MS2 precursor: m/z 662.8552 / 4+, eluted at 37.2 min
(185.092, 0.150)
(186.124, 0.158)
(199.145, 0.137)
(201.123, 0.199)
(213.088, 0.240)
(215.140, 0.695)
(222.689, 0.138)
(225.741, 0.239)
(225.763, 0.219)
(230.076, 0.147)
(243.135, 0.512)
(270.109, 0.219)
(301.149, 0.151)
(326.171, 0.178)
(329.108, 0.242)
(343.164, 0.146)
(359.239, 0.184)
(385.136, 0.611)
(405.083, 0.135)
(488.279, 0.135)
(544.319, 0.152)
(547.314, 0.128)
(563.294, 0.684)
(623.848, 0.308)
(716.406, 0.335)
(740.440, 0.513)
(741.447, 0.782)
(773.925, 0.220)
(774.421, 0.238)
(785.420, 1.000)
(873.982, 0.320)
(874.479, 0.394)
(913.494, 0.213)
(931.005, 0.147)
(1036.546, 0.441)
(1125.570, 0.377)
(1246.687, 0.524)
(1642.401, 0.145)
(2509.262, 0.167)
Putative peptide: LETVDSGSISIDGKPLPHEGKELAR (fairly high, 90%)
Elemental formula: C114H190N32O40
Precursor error: +3.8 ppm
Share of listed intensity explained: 50%
Precursor neutral mass: 2647.392 Da
Order not shown by the fragments: L1-E2, T3-I9, S10-I11, G13-K14, P15-L16, P17-K21, L23-R25
Ion assignments:
m/z 186.124: internal-GK
m/z 201.123: internal-TV
m/z 215.140: a(2)
m/z 243.135: b(2)
m/z 301.149: internal-DGK
m/z 326.171: b(3)-18
m/z 359.239: y(3)
m/z 488.279: y(4)
m/z 623.848: y(11)^2
m/z 716.406: y(13)^2
m/z 773.925: y(14)^2
m/z 774.421: y(14)^2+i
m/z 785.420: y(7)-17
m/z 873.982: y(16)^2
m/z 874.479: y(16)^2+i
m/z 1036.546: y(9)
m/z 1246.687: y(11)

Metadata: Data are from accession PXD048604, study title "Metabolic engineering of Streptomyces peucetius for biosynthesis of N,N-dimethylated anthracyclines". The sample comes from Streptomyces peucetius subsp. caesius. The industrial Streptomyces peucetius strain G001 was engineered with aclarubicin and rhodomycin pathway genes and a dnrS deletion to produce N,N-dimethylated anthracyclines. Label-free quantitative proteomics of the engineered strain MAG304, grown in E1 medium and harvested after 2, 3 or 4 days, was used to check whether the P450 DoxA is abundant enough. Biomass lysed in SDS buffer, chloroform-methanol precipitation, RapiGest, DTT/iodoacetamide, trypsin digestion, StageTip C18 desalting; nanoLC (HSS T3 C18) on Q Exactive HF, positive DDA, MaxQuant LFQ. Digestion of the proteins employed trypsin. Mass spectrometer: Q Exactive HF. Fragmentation method: HCD.